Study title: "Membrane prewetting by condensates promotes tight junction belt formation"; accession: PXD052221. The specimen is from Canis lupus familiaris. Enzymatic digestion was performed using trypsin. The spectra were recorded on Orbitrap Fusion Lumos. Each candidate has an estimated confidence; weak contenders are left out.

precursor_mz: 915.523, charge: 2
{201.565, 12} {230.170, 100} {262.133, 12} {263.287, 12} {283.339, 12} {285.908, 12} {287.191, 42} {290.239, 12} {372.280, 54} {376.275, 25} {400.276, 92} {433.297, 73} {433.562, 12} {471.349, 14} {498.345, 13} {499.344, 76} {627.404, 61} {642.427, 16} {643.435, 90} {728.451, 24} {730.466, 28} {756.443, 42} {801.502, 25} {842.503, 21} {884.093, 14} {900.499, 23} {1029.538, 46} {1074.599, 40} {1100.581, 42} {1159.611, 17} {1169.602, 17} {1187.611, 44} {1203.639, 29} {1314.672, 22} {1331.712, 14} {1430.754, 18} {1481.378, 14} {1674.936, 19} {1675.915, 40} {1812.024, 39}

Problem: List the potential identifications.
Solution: [+229.1629]-GLVQEGSEASPIGK[+229.1629] - 0.99

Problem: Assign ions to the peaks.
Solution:
230.17: cleaved tag
287.19: b1
372.28: a2
376.28: y1
400.28: b2
433.30: y2
471.35: a3
499.34: b3
627.40: b4
643.44: y4
728.45: a5
730.47: y5
756.44: b5
801.50: y6
900.50: b7
1029.54: b8
1074.60: y9
1100.58: b9
1159.61: a10
1169.60: b10-H2O
1187.61: b10
1203.64: y10
1314.67: y11-NH3

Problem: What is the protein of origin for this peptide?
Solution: LAS1 like ribosome biosis factor (LAS1L, A0A8C0Z359), residues 514 to 527.